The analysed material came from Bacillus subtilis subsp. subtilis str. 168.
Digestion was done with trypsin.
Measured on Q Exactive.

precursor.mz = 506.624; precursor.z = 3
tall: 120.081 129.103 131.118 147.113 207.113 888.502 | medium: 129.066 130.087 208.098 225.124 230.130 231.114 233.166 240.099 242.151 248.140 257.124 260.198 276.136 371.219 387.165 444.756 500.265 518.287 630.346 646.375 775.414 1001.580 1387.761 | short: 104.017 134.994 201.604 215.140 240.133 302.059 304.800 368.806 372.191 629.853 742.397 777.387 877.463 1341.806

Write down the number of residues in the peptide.
The peptide is 12 residues long.

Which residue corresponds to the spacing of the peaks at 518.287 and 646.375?
The observed gap, 128.088, agrees with the residue mass of lysine (K), 128.095.

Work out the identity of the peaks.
[(120.081, "imm. F"), (129.103, "y1-18"), (130.087, "y1-17"), (147.113, "y1"), (225.124, "b2-17"), (242.151, "b2"), (248.140, "int. QF-28"), (257.124, "int. QQ"), (260.198, "y2"), (276.136, "int. QF"), (444.756, "y7^2"), (500.265, "y4-18"), (518.287, "y4"), (629.853, "y10-18^2"), (630.346, "y10-17^2"), (646.375, "y5"), (775.414, "y6"), (888.502, "y7"), (1001.580, "y8"), (1387.761, "y11-17")]

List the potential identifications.
LQQFILEKEELK (very high, 99%)

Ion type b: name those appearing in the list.
b2.

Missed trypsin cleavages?
1 in total, after K8.

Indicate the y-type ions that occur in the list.
y1, y2, y4, y5, y6, y7 and y8.

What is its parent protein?
Oligopeptidase PepF (pepF, O31605), residues 190 to 201.